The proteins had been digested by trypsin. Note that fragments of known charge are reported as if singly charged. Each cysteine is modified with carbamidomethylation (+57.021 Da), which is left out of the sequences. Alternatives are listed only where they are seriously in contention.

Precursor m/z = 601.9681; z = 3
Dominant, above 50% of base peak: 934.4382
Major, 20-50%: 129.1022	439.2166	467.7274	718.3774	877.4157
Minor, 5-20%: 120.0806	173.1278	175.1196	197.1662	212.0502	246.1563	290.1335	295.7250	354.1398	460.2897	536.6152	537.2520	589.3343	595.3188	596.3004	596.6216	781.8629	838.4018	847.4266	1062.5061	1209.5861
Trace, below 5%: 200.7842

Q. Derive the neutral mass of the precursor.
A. Computed: 1802.882 Da. Method: (m/z − 1.00728) × 3.

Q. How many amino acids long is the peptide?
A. Residue count: 15.

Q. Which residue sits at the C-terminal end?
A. Arginine (R).

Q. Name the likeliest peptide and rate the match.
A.
  KLSEHFQSEEESVVR [0.99]

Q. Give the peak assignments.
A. y8+ (934.4382) | y8++ (467.7274) | y6+ (718.3774) | y9+ (1062.5061) | y1+ (175.1196) | y7+ (847.4266) | y13++ (781.8629) | y14++ (838.4018) | parent-NH3+++ (596.3004) | y4+ (460.2897) | y10+ (1209.5861) | Imm-F (120.0806) | b5+ (595.3188) | y5+ (589.3343) | int. SEH (354.1398)